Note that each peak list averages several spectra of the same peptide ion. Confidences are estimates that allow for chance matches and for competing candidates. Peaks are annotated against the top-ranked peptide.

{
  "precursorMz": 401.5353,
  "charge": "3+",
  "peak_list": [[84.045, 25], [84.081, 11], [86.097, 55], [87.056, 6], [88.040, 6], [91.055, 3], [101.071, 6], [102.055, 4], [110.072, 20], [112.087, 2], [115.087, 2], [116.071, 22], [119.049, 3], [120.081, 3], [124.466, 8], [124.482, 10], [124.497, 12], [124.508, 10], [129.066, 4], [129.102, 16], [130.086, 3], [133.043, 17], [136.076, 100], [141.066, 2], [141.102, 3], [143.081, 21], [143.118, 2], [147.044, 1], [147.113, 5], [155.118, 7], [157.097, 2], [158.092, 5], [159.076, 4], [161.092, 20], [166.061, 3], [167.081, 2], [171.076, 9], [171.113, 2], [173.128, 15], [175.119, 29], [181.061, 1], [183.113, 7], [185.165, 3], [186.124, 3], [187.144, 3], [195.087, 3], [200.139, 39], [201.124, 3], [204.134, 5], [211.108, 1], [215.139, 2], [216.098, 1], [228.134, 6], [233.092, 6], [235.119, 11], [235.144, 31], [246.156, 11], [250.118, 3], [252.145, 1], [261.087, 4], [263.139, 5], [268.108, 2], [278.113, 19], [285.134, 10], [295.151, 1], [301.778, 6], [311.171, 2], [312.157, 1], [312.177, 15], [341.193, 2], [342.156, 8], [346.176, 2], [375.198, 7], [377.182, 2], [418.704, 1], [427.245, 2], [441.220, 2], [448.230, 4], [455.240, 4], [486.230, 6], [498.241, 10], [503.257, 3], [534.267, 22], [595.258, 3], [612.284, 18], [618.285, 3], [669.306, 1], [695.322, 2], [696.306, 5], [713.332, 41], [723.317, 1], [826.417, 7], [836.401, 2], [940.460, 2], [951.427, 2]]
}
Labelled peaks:
- y(1), 175.119
- y(2), 312.177
- y(3), 441.220
- y(4), 498.241
- y(5), 612.284
- y(6), 713.332
- y(7), 826.417
- y(8), 940.460
- b(2), 263.139
- b(3), 377.182
- y(1)-NH3, 158.092
- y(2)-NH3, 295.151
- y(5)-NH3, 595.258
- y(6)-H2O, 695.322
- y(6)-NH3, 696.306
- a(2), 235.144
- int IT-CO, 187.144
- int NI-CO, 200.139
- int IT, 215.139
- int TN, 216.098
- int NI, 228.134
- int YN-CO, 250.118
- int YN, 278.113
- Imm-E-H2O, 84.045
- Imm-L/I, 86.097
- Imm-N, 87.056
- Imm-E, 102.055
- Imm-H, 110.072
- Imm-R-NH3, 112.087
- Imm-Y, 136.076
Peptide matches:
  VYNITNGEHR, 99%
Mods: none
Molecular formula: C51H79N17O17
Calculated monoisotopic mass: 1201.5840 Da
Share of listed intensity explained: 55%
Taxon: Escherichia coli
Order not shown by the fragments: V1-Y2

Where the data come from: Sample origin: Escherichia coli. The method of fragmentation was HCD.